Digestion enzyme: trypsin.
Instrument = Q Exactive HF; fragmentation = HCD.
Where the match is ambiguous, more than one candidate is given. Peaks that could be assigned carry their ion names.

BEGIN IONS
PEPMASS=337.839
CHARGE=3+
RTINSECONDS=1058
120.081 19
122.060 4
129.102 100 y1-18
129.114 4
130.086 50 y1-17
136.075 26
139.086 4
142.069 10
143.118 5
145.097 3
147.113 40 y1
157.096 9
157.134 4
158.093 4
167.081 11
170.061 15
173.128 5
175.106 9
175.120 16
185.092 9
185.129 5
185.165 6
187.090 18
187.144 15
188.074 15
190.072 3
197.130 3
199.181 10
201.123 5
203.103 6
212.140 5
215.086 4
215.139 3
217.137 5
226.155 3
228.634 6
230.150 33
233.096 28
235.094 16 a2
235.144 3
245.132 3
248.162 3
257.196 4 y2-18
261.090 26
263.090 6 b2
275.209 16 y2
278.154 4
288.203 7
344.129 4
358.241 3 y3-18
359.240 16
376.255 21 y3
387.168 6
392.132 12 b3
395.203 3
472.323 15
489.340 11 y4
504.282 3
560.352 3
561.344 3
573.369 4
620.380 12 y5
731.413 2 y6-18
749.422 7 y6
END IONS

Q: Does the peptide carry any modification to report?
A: Negative.

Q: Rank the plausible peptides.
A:
  MMEMITKK (prob. 0.99)

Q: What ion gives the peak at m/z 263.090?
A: Assignment for m/z 263.090: b2, i.e. the first 2 residues (MM), charge 1+.

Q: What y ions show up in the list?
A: y1, y2, y3, y4, y5 and y6.

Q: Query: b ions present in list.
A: b2 and b3.

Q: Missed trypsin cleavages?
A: n = 1; after K7.